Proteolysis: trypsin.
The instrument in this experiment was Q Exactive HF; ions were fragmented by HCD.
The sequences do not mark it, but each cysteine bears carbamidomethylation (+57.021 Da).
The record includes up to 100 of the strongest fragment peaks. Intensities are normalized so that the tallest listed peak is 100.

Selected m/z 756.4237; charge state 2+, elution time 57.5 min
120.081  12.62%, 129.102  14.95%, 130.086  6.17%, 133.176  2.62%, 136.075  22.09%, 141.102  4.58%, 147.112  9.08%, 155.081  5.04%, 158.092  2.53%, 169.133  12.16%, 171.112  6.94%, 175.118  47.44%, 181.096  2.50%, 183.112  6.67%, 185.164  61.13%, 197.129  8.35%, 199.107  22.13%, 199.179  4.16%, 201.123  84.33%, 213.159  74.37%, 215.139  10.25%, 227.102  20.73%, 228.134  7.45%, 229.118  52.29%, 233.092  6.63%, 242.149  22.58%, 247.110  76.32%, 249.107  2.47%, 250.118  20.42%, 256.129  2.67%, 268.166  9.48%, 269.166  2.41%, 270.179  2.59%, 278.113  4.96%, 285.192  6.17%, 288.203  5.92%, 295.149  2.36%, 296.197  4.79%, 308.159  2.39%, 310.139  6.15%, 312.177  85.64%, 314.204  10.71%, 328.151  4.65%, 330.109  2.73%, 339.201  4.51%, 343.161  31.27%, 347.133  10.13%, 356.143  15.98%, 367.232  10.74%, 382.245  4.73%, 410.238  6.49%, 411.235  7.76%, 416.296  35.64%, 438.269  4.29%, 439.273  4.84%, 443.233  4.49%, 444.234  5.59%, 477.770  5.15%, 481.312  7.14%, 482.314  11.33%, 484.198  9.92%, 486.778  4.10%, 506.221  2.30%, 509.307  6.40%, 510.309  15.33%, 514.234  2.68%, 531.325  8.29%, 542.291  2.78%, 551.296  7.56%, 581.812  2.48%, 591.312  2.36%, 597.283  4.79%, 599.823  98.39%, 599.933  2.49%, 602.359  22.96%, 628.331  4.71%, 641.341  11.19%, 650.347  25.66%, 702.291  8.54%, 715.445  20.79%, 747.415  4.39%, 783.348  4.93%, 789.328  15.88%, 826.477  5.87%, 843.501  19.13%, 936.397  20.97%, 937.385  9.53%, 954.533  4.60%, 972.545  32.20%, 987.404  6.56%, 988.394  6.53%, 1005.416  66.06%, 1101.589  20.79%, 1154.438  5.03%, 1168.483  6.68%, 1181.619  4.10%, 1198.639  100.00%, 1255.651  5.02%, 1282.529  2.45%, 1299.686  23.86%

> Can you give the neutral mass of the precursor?
Result 1510.833 Da; calc: (m/z − 1.00728) × 2.

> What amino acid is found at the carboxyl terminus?
R, that is, arginine.

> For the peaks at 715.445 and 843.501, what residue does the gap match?
Here the gap is 128.056, a match for glutamine (Q) with its residue mass of 128.059.

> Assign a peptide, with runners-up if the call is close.
VLTPEEQLADKLR
Estimated confidence: 0.99

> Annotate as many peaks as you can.
| m/z | ion |
|---|---|
| 158.092 | y1-NH3 |
| 171.112 | int(TP-CO) |
| 175.118 | y1 |
| 181.096 | int(TP-H2O) |
| 185.164 | a2 |
| 197.129 | int(LT-H2O) |
| 199.107 | int(TP) |
| 213.159 | b2 |
| 215.139 | int(LT) |
| 227.102 | int(PE) |
| 242.149 | int(QL) |
| 288.203 | y2 |
| 296.197 | b3-H2O |
| 310.139 | int(TPE-H2O) |
| 314.204 | b3 |
| 328.151 | int(TPE) |
| 356.143 | int(PEE) |
| 416.296 | y3 |
| 477.770 | y8-H2O²⁺ |
| 486.778 | y8²⁺ |
| 531.325 | y4 |
| 542.291 | y9-H2O²⁺ |
| 551.296 | y9²⁺ |
| 591.312 | y10-NH3²⁺ |
| 597.283 | int(PEEQL) |
| 599.823 | y10²⁺ |
| 602.359 | y5 |
| 641.341 | y11-H2O²⁺ |
| 650.347 | y11²⁺ |
| 715.445 | y6 |
| 747.415 | prec-H2O²⁺ |
| 826.477 | y7-NH3 |
| 843.501 | y7 |
| 954.533 | y8-H2O |
| 972.545 | y8 |
| 1101.589 | y9 |
| 1181.619 | y10-NH3 |
| 1198.639 | y10 |
| 1299.686 | y11 |

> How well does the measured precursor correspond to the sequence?
Calculated m/z: 756.4250; error: -1.8 ppm.